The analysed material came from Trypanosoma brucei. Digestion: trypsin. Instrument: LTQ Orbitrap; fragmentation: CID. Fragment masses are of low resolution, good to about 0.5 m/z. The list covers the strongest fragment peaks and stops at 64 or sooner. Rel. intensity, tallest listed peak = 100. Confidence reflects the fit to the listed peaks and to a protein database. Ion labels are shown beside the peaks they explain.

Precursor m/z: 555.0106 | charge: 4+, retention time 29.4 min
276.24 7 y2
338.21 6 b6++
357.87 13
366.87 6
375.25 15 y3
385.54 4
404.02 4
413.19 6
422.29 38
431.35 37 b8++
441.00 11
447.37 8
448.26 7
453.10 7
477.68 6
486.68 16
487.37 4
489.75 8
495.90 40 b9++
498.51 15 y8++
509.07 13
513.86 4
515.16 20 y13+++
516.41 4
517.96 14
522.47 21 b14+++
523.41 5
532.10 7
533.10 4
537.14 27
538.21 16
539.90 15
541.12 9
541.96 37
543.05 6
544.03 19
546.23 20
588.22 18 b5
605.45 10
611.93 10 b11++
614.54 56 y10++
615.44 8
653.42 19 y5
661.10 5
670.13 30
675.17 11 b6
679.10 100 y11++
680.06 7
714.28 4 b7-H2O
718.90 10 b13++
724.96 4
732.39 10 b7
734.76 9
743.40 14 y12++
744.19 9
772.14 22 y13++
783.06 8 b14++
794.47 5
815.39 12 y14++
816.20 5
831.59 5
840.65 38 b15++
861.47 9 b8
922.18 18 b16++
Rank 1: FHSSESGEEMTTLKDYVTR, 99%
Formula: C94H145N25O35S
Monoisotopic mass: 2216.0056 Da
Precursor mass error: +3.5 ppm
Intensity explained: 54%
Backbone bonds with an ion: 11 of 18
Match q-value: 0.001
Organism: Trypanosoma brucei
Stretches of unproven order: F1-E5, M10-T11, T12-L13, T18-R19